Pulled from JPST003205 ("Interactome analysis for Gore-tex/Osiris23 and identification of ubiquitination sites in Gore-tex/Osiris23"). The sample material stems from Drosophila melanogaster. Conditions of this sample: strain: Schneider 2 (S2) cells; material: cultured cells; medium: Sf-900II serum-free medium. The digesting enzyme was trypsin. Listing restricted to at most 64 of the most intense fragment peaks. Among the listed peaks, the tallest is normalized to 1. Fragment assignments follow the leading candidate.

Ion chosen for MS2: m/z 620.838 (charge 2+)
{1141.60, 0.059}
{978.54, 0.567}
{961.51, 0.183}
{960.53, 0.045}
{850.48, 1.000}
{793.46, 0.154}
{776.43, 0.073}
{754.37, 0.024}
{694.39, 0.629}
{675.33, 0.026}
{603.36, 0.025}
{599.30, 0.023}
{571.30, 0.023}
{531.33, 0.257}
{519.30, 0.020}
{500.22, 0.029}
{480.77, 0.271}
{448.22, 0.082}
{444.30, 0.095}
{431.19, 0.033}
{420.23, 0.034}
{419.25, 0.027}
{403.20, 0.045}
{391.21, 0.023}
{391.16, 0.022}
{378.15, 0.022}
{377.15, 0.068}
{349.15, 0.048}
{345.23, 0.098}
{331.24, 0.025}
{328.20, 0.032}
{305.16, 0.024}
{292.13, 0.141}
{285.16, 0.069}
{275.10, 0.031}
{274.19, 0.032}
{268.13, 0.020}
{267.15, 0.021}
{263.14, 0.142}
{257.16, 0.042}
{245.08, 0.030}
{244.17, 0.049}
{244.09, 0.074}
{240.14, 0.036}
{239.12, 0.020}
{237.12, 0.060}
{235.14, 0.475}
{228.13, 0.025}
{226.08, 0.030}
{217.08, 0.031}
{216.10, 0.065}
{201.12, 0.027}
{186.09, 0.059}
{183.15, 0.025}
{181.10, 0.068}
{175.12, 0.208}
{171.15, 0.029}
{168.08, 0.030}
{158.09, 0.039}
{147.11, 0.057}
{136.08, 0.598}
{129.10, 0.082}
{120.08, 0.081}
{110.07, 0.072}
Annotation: 175.12 (y1 +R); 274.19 (y2 +V); 345.23 (y3 +A); 444.30 (y4 +V); 531.33 (y5 +S); 694.39 (y6 +Y); 793.46 (y7 +V); 850.48 (y8 +G); 978.54 (y9 +Q); 1141.60 (y10 +Y); 571.30 (y10^2); 263.14 (b2 +VY); 448.22 (b4 +QG); 158.09 (y1-NH3); 257.16 (y2-NH3); 328.20 (y3-NH3); 776.43 (y7-NH3); 960.53 (y9-H2O); 961.51 (y9-NH3); 480.77 (y9-H2O^2); 431.19 (b4-NH3); 235.14 (a2); 420.23 (a4); 186.09 (int(QG)); 285.16 (int(QGV)); 292.13 (int(YQ)); 349.15 (int(YQG)); 136.08 (imm(Y))
Sequence: VYQGVYSVAVR, confident, 99%
Modifications: none
Elemental formula: C57H89N15O16
Monoisotopic mass: 1239.6612 Da
Intensity explained: 80%
Cleavages seen: 10 of 10
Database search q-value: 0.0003
From protein: 26S proteasome non-ATPase regulatory subunit 6 (Rpn7, Q9V3G7)
Taxon: Drosophila melanogaster
Order not fixed by the main ion series: none